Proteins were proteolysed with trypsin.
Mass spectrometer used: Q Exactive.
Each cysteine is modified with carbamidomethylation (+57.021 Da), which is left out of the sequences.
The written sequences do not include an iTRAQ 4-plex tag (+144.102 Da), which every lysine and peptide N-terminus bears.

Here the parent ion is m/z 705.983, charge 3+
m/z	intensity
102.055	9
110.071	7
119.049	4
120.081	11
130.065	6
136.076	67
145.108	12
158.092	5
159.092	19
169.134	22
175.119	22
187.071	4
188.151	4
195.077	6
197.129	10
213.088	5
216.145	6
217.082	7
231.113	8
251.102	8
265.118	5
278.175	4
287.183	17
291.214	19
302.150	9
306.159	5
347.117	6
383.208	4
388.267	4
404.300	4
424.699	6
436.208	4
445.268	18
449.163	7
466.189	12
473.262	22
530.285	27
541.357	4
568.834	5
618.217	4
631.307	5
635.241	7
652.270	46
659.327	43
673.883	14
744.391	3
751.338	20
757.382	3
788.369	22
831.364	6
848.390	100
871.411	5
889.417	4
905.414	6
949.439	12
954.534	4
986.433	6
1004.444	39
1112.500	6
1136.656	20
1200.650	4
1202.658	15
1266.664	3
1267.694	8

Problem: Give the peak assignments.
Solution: 848.390: y6+ | 136.076: immonium Y | 652.270: y4+ | 659.327: b5+ | 1004.444: b8+ | 530.285: b4+ | 169.134: int PV-CO | 175.119: y1+ | 473.262: b3+ | 788.369: b6+ | 751.338: y5+ | 159.092: immonium W | 445.268: a3+ | 287.183: b2+ | 145.108: cleaved tag | 949.439: y7+ | 466.189: y3+ | 197.129: int PV | 102.055: immonium E | 449.163: y3-NH3+ | 635.241: y4-NH3+ | 217.082: int TD | 216.145: b1+ | 831.364: y6-NH3+ | 1112.500: y8+ | 986.433: b8-H2O+ | 424.699: y6++ | 347.117: int WC | 158.092: y1-NH3+ | 265.118: int YT | 306.159: y2+ | 871.411: b7-H2O+ | 187.071: int GE | 889.417: b7+ | 188.151: a1+ | 383.208: int PVW

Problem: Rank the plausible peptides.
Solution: AAWGEETDYTPVWCMR
Assignment confidence: near certain, 99%

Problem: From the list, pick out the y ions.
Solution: y1, y2, y3, y4, y5, y6, y7 and y8.

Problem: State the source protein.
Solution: Uroporphyrinogen decarboxylase (Urod, P70697), residues 22 to 37.

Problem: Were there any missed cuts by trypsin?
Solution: Zero.